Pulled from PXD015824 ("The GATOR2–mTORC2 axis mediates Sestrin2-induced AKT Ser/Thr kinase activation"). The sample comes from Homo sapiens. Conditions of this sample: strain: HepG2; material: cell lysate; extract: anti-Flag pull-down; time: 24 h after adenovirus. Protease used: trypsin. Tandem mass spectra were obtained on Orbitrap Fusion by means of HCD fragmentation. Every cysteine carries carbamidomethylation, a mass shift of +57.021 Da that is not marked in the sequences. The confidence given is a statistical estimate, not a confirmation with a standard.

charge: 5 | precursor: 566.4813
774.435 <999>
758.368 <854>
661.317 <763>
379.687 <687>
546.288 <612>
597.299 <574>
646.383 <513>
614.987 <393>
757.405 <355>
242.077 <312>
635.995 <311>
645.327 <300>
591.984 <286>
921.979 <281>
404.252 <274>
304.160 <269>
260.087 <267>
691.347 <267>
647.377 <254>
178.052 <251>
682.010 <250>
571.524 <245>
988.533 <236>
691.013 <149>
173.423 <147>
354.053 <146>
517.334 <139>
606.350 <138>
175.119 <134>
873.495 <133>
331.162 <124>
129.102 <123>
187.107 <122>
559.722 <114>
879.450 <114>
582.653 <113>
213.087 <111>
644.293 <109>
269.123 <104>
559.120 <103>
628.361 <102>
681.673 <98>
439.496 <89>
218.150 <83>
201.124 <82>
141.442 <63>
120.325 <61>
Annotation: 175.119 (y1) | 304.160 (y2) | 546.288 (y4) | 661.317 (y5) | 331.162 (y5(2+)) | 758.368 (y6) | 379.687 (y6(2+)) | 597.299 (b5) | 591.984 (b15(3+)) | 645.327 (b16(3+)) | 691.013 (b17(3+)) | 644.293 (y5-NH3) | 269.123 (b2-NH3) | 213.087 (int. PD) | 691.347 (b17(3+) M+1)
Peptide call: ERPVDREPVDREPVVCHPDLEER, 0.90
PTMs: only the fixed ones | Monoisotopic mass: 2827.3671 Da | Precursor error: +1.1 ppm | Matched intensity: 44% | Cleavages seen: 8 of 22 | Protein match: Tether containing UBX domain for GLUT4 (ASPSCR1, Q9BZE9) | Measured neutral mass: 2827.370 Da | Order not shown by the fragments: E1-D5, R6-V15, L20-E21